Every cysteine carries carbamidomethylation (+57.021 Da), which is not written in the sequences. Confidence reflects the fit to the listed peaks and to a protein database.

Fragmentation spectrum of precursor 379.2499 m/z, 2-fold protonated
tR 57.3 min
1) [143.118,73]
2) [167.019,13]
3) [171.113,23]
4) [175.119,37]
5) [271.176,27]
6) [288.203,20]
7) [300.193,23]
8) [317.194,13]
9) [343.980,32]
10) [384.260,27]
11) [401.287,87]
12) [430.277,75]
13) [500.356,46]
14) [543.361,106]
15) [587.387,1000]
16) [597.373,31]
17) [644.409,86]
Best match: LGSLVLR (confidence 0.65); else GIVSLLR (confidence 0.25)
More than one peptide fits the precursor and some of the fragments.
Peak assignments (first sequence): 143.12 a2; 171.11 b2; 175.12 y1; 271.18 y2-NH3; 288.20 y2; 300.19 int SLV; 500.36 y4; 587.39 y5; 644.41 y6

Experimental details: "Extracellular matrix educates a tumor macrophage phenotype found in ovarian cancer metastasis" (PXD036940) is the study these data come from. The sample comes from Homo sapiens. Sample conditions: clinical group: ovarian cancer metastasis; extract: ECM enrichment, urea solubilization, trypsin digest. Digestion of the proteins employed trypsin. Spectra were acquired on Q Exactive.